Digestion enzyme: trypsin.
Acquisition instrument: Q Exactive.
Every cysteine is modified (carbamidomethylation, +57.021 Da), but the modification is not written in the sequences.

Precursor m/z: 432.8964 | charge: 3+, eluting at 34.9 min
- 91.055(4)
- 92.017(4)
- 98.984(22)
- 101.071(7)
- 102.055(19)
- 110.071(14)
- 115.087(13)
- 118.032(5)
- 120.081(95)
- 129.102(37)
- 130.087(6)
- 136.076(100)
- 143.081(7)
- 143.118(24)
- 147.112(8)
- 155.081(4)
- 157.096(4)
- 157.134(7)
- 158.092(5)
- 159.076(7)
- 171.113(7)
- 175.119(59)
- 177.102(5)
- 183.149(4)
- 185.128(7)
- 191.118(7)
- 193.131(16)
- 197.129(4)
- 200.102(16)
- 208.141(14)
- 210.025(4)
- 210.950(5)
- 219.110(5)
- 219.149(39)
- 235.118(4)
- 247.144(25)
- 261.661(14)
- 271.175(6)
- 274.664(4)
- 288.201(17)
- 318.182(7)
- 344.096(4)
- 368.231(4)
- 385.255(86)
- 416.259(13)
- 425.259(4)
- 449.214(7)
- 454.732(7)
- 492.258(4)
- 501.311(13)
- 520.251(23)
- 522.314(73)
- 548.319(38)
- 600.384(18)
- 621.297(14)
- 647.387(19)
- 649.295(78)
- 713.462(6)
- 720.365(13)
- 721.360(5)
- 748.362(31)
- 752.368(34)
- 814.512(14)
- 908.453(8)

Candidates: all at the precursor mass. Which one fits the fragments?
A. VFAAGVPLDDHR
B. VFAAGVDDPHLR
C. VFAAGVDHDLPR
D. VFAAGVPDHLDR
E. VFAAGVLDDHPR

Candidate B: VFAAGVDDPHLR. Ion matches (b and y): 6 for A, 10 for B, 8 for C, 6 for D and 6 for E.

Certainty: 98%
Assignments:
- imm(H), 110.071
- imm(F), 120.081
- y1-17, 158.092
- y1, 175.119
- int AAG, 200.102
- a2, 219.149
- b2, 247.144
- y4(2+), 261.661
- y2-17, 271.175
- y2, 288.201
- b3, 318.182
- y3, 425.259
- y8(2+), 454.732
- y4, 522.314
- y6, 752.368
- y8, 908.453
Likely co-fragmented peptide: REYAEVYPLR (3+, m/z 432.56): y3 385.255, b3 449.214, b4 520.251, y4 548.319, y5 647.387, b5 649.295, b6 748.362